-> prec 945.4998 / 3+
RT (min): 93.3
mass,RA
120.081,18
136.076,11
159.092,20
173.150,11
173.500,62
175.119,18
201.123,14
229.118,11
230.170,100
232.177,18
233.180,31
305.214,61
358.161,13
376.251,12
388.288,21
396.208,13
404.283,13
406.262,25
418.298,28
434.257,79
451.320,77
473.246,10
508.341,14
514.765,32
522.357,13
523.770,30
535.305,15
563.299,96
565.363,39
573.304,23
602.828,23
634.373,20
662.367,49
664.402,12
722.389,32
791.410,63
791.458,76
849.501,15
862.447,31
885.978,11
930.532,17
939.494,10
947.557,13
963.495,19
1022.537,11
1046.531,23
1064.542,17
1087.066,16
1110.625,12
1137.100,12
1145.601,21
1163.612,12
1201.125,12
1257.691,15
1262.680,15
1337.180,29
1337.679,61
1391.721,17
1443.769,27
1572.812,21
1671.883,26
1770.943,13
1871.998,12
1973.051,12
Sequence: (tmtpro)-EEVEATTVVEWFYRPEGGK(tmtpro) (secure)
Molecular formula: C117[13C]14H198N26[15N]4O39
Calculated monoisotopic mass: 2833.4784 Da
Matched intensity: 65%
Cleavages seen: 17 of 18
Protein's organism: Rattus norvegicus
Precursor neutral mass: 2833.478 Da
Residues whose order the peaks leave open: P15-E16
Assignments:
m/z 120.081: imm(F)
m/z 136.076: imm(Y)
m/z 159.092: imm(W)
m/z 201.123: int. TV
m/z 229.118: int. EV
m/z 305.214: cleaved tag
m/z 358.161: int. EVE
m/z 406.262: a1
m/z 434.257: b1
m/z 451.320: y1
m/z 508.341: y2
m/z 535.305: a2
m/z 563.299: b2
m/z 565.363: y3
m/z 634.373: a3
m/z 662.367: b3
m/z 722.389: y9++
m/z 791.410: b4
m/z 791.458: y5
m/z 862.447: b5
m/z 885.978: y12++
m/z 930.532: y6-NH3
m/z 939.494: parent-H2O+++
m/z 947.557: y6
m/z 963.495: b6
m/z 1046.531: b7-H2O
m/z 1064.542: b7
m/z 1087.066: y16++
m/z 1110.625: y7
m/z 1145.601: b8-H2O
m/z 1163.612: b8
m/z 1201.125: y18++
m/z 1257.691: y8
m/z 1262.680: b9
m/z 1391.721: b10
m/z 1443.769: y9
m/z 1572.812: y10
m/z 1671.883: y11
m/z 1770.943: y12
m/z 1871.998: y13
m/z 1973.051: y14

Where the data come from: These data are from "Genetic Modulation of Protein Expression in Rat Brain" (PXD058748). The biological material was derived from Rattus norvegicus. Experimental condition: material: whole brain. The proteins had been digested by trypsin. Precursors were fragmented using HCD; instrument: Orbitrap Fusion.